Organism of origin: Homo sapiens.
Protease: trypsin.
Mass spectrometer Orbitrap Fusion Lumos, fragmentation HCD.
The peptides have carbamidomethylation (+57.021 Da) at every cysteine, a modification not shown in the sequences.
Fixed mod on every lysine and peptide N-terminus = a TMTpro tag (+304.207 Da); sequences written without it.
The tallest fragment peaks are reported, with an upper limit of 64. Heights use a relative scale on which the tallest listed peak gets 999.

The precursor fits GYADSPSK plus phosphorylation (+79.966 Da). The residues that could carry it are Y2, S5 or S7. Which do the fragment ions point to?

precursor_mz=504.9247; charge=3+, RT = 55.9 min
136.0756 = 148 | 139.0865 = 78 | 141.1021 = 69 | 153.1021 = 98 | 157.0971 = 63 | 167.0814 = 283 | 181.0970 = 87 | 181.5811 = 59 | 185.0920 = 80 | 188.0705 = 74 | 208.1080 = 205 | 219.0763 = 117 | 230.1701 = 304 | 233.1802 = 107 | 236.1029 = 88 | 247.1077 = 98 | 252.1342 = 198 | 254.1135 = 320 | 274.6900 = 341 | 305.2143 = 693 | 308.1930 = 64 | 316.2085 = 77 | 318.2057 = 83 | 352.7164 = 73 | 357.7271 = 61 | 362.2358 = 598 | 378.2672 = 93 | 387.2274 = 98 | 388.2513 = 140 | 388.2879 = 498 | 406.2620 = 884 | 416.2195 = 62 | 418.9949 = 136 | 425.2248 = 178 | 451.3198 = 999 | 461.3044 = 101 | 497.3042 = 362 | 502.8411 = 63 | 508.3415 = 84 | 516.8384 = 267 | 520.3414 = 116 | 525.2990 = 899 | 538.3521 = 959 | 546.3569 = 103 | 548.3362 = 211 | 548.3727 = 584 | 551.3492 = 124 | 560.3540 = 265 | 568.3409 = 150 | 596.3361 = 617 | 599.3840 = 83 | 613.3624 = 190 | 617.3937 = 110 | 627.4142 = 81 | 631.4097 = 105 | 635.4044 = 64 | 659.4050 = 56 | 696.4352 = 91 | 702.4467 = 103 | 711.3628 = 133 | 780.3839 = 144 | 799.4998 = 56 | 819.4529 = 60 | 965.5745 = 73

The ions y(3)(2+) at 318.2057, y(2) at 538.3521 and y(3) at 635.4044 fit S5 and not S7. It is S5, and not Y2, that fits b(2) at 525.2990, b(3) at 596.3361 and b(4) at 711.3628. Modification site S5, peptide GYADS[Phospho]PSK.

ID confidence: firm
Fragment matches: imm. Y (136.0756); cleaved tag (305.2143); y(3)(2+) (318.2057); y(4)-98(2+) (352.7164); b(1) (362.2358); y(1) (451.3198); a(2) (497.3042); y(2)-18 (520.3414); b(2) (525.2990); y(2) (538.3521); a(3) (568.3409); b(3) (596.3361); y(3)-18 (617.3937); y(3) (635.4044); b(4) (711.3628); b(5)-98 (780.3839); y(5)-98 (819.4529)